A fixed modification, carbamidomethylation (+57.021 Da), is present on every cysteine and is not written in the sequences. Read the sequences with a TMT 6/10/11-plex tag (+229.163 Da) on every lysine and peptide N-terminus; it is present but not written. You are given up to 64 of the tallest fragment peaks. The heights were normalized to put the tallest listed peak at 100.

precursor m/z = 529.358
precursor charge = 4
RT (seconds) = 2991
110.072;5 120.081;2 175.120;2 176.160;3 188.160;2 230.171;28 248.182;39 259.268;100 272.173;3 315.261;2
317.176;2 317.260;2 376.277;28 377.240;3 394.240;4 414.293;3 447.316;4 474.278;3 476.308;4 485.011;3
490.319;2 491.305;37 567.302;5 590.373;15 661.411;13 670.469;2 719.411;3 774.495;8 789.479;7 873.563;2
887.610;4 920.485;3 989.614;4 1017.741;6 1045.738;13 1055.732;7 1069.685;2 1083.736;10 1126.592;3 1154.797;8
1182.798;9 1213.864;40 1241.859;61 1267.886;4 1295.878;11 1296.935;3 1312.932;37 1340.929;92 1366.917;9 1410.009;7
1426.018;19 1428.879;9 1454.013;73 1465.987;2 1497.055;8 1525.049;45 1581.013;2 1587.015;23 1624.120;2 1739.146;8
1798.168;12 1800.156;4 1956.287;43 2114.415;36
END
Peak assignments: 230.17: tag ion, 376.28: y1, 474.28: y2-NH3, 491.31: y2, 590.37: y3, 661.41: y4, 670.47: b2-H2O, 774.50: y5, 873.56: y6, 1017.74: a3, 1045.74: b3, 1069.69: y8, 1213.86: a5, 1241.86: b5, 1312.93: a6, 1340.93: b6, 1426.02: a7, 1454.01: b7, 1497.06: a8, 1525.05: b8, 1624.12: b9, 1739.15: b10, 2114.42: precursor
First choice: TKKPVVLAVN[Deamidated]K
Confidence: 0.99
Competing matches: -
Modifications: deamidation on N10 | Monoisotopic mass: 2113.4010 Da | Intensity explained: 60% | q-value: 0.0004 | From protein: GTPase Der (der, P50743) | Residues: 110-120 | Measured neutral mass: 2113.403 Da | Order taken from the database: T1-K3, P4-V5

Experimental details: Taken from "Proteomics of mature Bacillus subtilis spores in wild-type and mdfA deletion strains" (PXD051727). Material from Bacillus subtilis PY79 was analysed. Sample conditions: strain: PY79; material: mature spores; extract: high pH reversed-phase peptide fraction; fraction: 8. Proteolysis was carried out with trypsin. Data acquired on Orbitrap Fusion.